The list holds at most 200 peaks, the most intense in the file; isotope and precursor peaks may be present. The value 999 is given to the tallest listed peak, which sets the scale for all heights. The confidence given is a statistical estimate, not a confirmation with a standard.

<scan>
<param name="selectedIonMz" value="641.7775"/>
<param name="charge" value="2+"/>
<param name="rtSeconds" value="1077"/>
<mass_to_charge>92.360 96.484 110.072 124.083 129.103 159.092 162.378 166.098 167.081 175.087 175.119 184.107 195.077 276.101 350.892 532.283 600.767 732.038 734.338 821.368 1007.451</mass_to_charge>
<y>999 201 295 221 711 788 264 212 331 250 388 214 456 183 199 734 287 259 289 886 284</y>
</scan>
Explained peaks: 175.119 is y1+ | 532.283 is y5+ | 734.338 is y7+ | 821.368 is y8+ | 1007.451 is y9+ | 276.101 is b2+ | 159.092 is imm W
What it could be:
  QM(ox)WSSDTAGQR, 0.99
Molecular formula: C51H79N17O20S | Theoretical neutral mass: 1281.5408 Da | Error: -0.3 ppm | Matched intensity: 42% | Bond coverage: 5 of 10 | Protein: Mannose-specific lectin (LOC106597230, A0A1S3QW80) | Position in protein: 42-52 | Taxon: Salmo salar | Measured neutral mass: 1281.540 Da | Order not shown by the fragments: Q1-M2, S5-D6, T7-Q10

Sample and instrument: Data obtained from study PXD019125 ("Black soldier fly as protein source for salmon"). Sample from Salmo salar. Sample conditions: material: skin mucus; time: 7 weeks of feeding. Peptides were generated by digestion with trypsin. The fragmentation method was HCD, and the measurements were made on Q Exactive.